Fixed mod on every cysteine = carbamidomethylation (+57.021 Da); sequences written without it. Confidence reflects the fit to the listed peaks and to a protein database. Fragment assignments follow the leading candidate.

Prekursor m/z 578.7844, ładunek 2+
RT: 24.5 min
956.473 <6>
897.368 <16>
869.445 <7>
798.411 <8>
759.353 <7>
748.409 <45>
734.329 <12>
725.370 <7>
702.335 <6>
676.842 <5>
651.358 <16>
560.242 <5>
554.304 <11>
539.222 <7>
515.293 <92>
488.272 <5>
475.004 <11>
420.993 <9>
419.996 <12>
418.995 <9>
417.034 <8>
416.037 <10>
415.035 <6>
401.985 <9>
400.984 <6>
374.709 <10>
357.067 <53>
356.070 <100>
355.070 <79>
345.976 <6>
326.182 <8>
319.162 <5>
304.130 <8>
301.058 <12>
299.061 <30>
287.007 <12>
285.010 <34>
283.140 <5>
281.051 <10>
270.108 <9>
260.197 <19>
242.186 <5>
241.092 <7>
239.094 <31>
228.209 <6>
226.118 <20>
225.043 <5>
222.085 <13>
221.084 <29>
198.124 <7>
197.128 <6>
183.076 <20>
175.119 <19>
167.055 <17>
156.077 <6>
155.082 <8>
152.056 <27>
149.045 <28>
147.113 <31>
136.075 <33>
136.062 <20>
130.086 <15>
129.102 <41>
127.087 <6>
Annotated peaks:
y1	147.113
y2	260.197
y7	798.411
y8	869.445
y9	956.473
b9	897.368
y1-H2O	129.102
y1-NH3	130.086
y2-H2O	242.186
b2-H2O	183.076
b3-H2O	270.108
Ranked matches: {"(+42.01)-SASASHQADIK": "40%"}
Observed mass: 1155.554 Da

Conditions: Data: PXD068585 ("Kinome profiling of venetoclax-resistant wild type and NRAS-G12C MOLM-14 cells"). The sample was prepared from Homo sapiens. The sample: strain: MOLM-14; material: cells; genotype: NRAS G12C; extract: multiplexed kinase inhibitor bead enrichment. Digested with trypsin. MS instrument: Q Exactive HF | fragmentation: HCD.